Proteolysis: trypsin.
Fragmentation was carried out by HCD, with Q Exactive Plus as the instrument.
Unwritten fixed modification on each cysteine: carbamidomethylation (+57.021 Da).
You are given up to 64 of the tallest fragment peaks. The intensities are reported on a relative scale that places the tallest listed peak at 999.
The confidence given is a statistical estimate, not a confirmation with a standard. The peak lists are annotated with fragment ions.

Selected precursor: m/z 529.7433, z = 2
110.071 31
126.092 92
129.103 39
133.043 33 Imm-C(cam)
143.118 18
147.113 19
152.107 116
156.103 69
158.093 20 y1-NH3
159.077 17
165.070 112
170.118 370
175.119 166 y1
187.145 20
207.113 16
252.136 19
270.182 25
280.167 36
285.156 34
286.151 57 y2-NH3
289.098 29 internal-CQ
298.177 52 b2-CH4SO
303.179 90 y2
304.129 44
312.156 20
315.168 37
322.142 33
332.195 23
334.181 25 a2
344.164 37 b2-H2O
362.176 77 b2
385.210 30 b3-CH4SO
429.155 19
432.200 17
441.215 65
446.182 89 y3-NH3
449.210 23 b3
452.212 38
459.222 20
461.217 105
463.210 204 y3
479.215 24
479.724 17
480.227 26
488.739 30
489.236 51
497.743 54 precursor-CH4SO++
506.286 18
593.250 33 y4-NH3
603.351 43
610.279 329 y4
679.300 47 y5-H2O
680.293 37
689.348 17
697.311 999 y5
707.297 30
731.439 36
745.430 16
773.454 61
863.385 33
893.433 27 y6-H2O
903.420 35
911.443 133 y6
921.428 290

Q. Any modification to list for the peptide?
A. Yes, record oxidation on M1 and hydroxyisobutyrylation on K2.

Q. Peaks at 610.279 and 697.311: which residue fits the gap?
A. The observed gap, 87.032, agrees with the residue mass of serine (S), 87.032.

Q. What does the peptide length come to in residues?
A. The peptide is 7 residues long.

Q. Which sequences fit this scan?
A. M(ox)K(hib)SFCQR
Confidence: probable, 90%

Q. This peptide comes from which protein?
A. Glucose-6-phosphate isomerase (Gpi, P06745), residues 129 to 135; it is shared, with other genes numbering 1.

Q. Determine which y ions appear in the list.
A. y1, y2, y3, y4, y5 and y6.